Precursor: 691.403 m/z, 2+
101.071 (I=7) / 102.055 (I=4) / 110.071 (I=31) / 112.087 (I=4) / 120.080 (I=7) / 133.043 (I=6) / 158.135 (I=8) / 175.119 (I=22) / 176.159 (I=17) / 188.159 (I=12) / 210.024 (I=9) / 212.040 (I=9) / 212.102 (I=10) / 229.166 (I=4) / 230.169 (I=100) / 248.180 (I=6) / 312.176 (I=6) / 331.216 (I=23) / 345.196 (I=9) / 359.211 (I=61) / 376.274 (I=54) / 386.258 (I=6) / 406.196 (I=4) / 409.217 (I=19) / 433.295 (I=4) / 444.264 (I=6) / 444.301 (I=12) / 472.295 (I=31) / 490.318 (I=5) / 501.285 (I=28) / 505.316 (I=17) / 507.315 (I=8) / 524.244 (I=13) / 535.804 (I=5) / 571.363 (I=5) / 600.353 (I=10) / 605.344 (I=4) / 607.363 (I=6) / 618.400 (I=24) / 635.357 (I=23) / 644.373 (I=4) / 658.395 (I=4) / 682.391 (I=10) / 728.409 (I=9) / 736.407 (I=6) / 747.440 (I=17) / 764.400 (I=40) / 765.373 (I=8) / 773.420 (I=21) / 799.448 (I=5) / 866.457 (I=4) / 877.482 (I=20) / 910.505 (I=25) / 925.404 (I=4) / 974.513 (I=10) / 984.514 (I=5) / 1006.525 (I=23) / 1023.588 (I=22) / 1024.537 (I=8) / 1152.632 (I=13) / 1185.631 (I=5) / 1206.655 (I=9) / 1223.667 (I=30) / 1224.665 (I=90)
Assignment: [TMT6plex]-ELYELEK[TMT6plex]
Certainty: very high, 99%
Next best: n/a
Formula: C58[13C]8H106N10[15N]2O19
Share of listed intensity explained: 51%
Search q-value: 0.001
Taxon: Nematostella vectensis
Fragment annotation:
101.071 (I=7) (?) / 102.055 (I=4) (immonium E) / 110.071 (I=31) (?) / 112.087 (I=4) (?) / 120.080 (I=7) (?) / 133.043 (I=6) (?) / 158.135 (I=8) (?) / 175.119 (I=22) (?) / 176.159 (I=17) (?) / 188.159 (I=12) (?) / 210.024 (I=9) (?) / 212.040 (I=9) (?) / 212.102 (I=10) (?) / 229.166 (I=4) (?) / 230.169 (I=100) (whole tag) / 248.180 (I=6) (?) / 312.176 (I=6) (?) / 331.216 (I=23) (a1) / 345.196 (I=9) (?) / 359.211 (I=61) (b1) / 376.274 (I=54) (y1) / 386.258 (I=6) (?) / 406.196 (I=4) (LYE internal) / 409.217 (I=19) (?) / 433.295 (I=4) (?) / 444.264 (I=6) (?) / 444.301 (I=12) (a2) / 472.295 (I=31) (b2) / 490.318 (I=5) (?) / 501.285 (I=28) (?) / 505.316 (I=17) (y2) / 507.315 (I=8) (?) / 524.244 (I=13) (?) / 535.804 (I=5) (?) / 571.363 (I=5) (?) / 600.353 (I=10) (?) / 605.344 (I=4) (?) / 607.363 (I=6) (a3) / 618.400 (I=24) (y3) / 635.357 (I=23) (b3) / 644.373 (I=4) (?) / 658.395 (I=4) (?) / 682.391 (I=10) (precursor-H2O 2+) / 728.409 (I=9) (?) / 736.407 (I=6) (a4) / 747.440 (I=17) (y4) / 764.400 (I=40) (b4) / 765.373 (I=8) (?) / 773.420 (I=21) (?) / 799.448 (I=5) (?) / 866.457 (I=4) (?) / 877.482 (I=20) (b5) / 910.505 (I=25) (y5) / 925.404 (I=4) (?) / 974.513 (I=10) (?) / 984.514 (I=5) (?) / 1006.525 (I=23) (b6) / 1023.588 (I=22) (y6) / 1024.537 (I=8) (?) / 1152.632 (I=13) (?) / 1185.631 (I=5) (?) / 1206.655 (I=9) (?) / 1223.667 (I=30) (?) / 1224.665 (I=90) (?)

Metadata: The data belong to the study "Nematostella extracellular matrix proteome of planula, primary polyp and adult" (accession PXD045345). Species of origin: Nematostella vectensis. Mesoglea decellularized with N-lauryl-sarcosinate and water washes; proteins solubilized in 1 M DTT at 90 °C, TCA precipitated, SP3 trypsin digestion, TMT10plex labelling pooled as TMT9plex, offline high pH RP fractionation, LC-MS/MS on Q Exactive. Recorded for this sample: material: decellularized mesoglea (extracellular matrix). The proteins were cleaved with trypsin. Which instrument? Q Exactive.